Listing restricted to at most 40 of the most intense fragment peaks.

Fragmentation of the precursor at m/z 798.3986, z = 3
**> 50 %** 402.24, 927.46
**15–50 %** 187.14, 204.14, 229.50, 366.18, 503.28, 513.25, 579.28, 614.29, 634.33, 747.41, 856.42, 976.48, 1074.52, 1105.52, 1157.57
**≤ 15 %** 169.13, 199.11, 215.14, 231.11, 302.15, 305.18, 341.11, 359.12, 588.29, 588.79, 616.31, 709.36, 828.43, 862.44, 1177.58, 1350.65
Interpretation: DIHFTLEAFTIENDLMTPTGK (confidence 0.99)
Elemental formula: C107H165N25O35S | Theoretical neutral mass: 2392.1621 Da | Mass error: +5.0 ppm | Measured neutral mass: 2392.174 Da | Order not fixed by the main ion series: D1-H3, L6-E7, G20-K21
Assigned peaks:
204.14	y2
305.18	y3
402.24	y4
503.28	y5
634.33	y6
747.41	y7
862.44	y8
976.48	y9
1105.52	y10
366.18	b3
513.25	b4
614.29	b5
856.42	b7
927.46	b8
1074.52	b9
588.29	b10²⁺
709.36	b12²⁺
616.31	y6-H2O
1157.57	b10-H2O
579.28	b10-H2O²⁺
828.43	a7
187.14	internal TL-CO
199.11	internal TP
215.14	internal TL
341.11	internal END-H2O
359.12	internal END
588.79	b10²⁺ isotope

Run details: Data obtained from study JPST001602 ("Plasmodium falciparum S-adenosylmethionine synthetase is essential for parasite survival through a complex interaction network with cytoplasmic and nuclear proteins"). Sample details: organism: Plasmodium falciparum; strain: NF54; extract: streptavidin pull-down of biotinylated proteins; method: nanoLC-MS/MS Orbitrap Exploris 480 DDA positive mode. Digestion was done with trypsin. Fragmentation = HCD.